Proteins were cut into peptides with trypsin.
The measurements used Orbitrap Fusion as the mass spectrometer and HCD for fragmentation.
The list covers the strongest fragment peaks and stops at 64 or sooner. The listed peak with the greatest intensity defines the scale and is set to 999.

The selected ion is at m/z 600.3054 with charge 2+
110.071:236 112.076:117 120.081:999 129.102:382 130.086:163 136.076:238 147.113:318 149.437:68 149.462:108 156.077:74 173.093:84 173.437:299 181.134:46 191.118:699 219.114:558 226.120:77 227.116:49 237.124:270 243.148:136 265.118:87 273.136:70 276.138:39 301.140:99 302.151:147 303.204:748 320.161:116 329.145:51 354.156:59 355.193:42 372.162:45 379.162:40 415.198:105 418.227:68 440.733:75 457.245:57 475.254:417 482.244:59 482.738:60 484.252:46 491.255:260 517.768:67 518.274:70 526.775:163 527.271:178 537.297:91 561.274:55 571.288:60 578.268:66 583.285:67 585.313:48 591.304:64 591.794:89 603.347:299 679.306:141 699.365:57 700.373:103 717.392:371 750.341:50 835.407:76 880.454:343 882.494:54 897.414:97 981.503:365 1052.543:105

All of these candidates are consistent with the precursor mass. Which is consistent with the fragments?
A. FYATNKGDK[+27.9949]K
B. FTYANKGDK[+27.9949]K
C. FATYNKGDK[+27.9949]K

FATYNKGDK[+27.9949]K, option C. b and y ions matched to peaks: 9 for A, 9 for B and 15 for C.

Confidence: fairly confident
Peak identities: 120.081 F immonium, 129.102 y1-H2O, 130.086 y1-NH3, 136.076 Y immonium, 147.113 y1, 173.093 internal AT, 191.118 a2, 219.114 b2, 237.124 internal TY-CO, 243.148 internal NK, 265.118 internal TY, 302.151 b3-H2O, 303.204 y2, 320.161 b3, 329.145 internal GDK[+27.9949], 379.162 internal TYN, 415.198 internal NKGD, 418.227 y3, 440.733 y7^2, 457.245 y4-H2O, 475.254 y4, 482.244 y8-H2O^2, 482.738 y8-NH3^2, 491.255 y8^2, 517.768 y9-H2O^2, 518.274 y9-H2O^2 13C, 526.775 y9^2, 591.304 parent-H2O^2, 591.794 parent-NH3^2, 603.347 y5, 700.373 y6-NH3, 717.392 y6, 880.454 y7, 897.414 b8, 981.503 y8, 1052.543 y9